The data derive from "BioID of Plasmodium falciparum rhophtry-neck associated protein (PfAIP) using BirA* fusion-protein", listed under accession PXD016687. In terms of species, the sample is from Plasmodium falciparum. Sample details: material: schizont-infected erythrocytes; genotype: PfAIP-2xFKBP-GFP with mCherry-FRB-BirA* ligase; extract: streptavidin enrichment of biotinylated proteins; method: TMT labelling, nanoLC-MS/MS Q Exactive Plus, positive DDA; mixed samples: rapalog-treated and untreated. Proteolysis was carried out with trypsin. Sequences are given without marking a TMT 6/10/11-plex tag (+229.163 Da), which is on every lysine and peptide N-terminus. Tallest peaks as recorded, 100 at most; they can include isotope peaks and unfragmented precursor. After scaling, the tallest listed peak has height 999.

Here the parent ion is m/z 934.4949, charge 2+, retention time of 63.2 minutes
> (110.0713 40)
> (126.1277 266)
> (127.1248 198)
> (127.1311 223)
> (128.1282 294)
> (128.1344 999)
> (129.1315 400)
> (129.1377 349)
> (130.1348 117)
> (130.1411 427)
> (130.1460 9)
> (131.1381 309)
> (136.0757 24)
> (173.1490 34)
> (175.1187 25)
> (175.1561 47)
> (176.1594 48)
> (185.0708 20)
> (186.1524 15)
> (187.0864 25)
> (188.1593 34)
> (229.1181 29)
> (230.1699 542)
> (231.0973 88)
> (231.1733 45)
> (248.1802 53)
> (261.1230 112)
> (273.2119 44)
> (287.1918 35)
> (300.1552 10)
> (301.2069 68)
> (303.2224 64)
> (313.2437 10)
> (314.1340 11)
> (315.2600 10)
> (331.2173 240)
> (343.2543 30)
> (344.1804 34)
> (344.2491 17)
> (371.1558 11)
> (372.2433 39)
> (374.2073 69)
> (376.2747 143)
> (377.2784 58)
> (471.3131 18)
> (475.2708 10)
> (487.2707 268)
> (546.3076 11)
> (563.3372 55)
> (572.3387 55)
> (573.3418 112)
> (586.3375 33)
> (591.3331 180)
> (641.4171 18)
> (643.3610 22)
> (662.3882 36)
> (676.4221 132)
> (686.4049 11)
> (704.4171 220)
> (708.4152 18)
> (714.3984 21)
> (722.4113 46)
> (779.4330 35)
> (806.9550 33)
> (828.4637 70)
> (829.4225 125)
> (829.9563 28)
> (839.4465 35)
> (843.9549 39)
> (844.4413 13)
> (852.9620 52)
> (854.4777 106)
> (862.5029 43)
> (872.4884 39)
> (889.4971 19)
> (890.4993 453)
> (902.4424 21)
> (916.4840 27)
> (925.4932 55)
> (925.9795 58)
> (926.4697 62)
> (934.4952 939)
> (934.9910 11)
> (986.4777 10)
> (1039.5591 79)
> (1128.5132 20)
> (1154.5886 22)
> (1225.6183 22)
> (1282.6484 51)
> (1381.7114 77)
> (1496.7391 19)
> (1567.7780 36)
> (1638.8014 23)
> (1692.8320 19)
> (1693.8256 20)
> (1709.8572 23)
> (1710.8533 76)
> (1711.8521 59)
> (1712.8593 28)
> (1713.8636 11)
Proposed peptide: AADVGADLSGKNEY (99%)
Calculated mass: 1866.9729 Da
Cleavages seen: 12 of 13
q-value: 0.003
Precursor neutral mass: 1866.975 Da
Peptide ends: one end was not made by the enzyme
Peak assignments:
128.1344  reporter
934.4952  prec^2
230.1699  tag ion
130.1411  reporter
129.1315  reporter
129.1377  reporter
131.1381  reporter
128.1282  reporter
487.2707  b(3)
126.1277  reporter
127.1311  reporter
127.1248  reporter
829.4225  b(7)
130.1348  reporter
1039.5591  y(7)
1381.7114  y(11)
301.2069  b(1)
926.4697  y(6)
925.9795  prec-NH3^2
925.4932  prec-H2O^2
1282.6484  y(10)
722.4113  b(11)^2
231.1733  tag ion isotope
273.2119  a(1)
843.9549  b(13)^2
372.2433  b(2)
1567.7780  y(13)
779.4330  b(12)^2
839.4465  y(5)
586.3375  b(4)
136.0757  Imm-Y
1225.6183  y(9)
1154.5886  y(8)
643.3610  b(5)
714.3984  b(6)
1496.7391  y(12)
344.2491  a(2)
686.4049  a(6)
934.9910  prec^2 isotope
300.1552  ADL internal
130.1460  reporter